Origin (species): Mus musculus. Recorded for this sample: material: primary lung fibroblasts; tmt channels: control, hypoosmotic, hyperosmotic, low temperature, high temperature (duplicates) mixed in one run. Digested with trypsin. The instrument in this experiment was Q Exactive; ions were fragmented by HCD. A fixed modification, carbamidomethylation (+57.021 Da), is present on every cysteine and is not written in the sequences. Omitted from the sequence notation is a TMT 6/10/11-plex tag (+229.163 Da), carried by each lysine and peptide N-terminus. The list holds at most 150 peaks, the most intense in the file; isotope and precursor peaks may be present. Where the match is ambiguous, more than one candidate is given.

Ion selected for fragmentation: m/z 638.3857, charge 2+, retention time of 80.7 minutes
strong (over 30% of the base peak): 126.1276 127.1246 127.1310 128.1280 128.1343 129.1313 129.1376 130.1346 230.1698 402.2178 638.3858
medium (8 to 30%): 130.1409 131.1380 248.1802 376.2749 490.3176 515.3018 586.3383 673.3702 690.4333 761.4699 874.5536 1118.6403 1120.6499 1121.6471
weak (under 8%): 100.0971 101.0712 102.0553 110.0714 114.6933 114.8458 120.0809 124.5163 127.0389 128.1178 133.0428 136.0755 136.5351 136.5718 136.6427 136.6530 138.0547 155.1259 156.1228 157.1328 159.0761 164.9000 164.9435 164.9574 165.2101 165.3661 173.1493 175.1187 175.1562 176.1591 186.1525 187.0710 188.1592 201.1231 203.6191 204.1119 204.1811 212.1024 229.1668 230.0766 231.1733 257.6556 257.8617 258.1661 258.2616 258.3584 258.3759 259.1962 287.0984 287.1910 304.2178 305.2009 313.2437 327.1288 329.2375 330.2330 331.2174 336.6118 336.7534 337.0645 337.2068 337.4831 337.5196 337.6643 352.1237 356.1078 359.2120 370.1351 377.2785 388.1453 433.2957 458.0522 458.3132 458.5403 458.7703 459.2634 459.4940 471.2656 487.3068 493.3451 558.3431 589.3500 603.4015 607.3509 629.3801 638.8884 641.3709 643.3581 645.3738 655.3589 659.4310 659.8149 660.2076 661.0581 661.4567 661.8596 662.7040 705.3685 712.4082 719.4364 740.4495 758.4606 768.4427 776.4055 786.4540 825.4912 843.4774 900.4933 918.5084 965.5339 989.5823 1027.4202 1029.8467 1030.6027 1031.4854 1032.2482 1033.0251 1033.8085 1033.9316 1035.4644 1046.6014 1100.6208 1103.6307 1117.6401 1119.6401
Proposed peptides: {"GDIASLGGK": "near certain, 99%"}
Modified residues: only the fixed ones; Error: -2.5 ppm; Bonds covered: 8 of 8; Protein match: Protein canopy homolog 3 (Cnpy3, Q9DAU1); Position in protein: 216-224; Protein's organism: Mus musculus
What each peak is:
638.3858 parent 2+
128.1280 reporter
127.1310 reporter
127.1246 reporter
126.1276 reporter
129.1313 reporter
230.1698 whole tag
130.1346 reporter
402.2178 b(2)
128.1343 reporter
129.1376 reporter
130.1409 reporter
131.1380 reporter
490.3176 y(3)
586.3383 b(4)
673.3702 b(5)
376.2749 y(1)
690.4333 y(5)
761.4699 y(6)
515.3018 b(3)
874.5536 y(7)
603.4015 y(4)
786.4540 b(6)
433.2957 y(2)
843.4774 b(7)
287.1910 b(1)
629.3801 parent-H2O 2+
655.3589 b(5)-H2O
758.4606 a(6)
487.3068 a(3)
768.4427 b(6)-H2O
645.3738 a(5)
558.3431 a(4)
989.5823 y(8)
900.4933 b(8)
259.1962 a(1)
231.1733 whole tag 13C
638.8884 parent 2+ 13C
377.2785 y(1) 13C
159.0761 internal AS
337.2068 y(5)-NH3 2+
201.1231 internal SL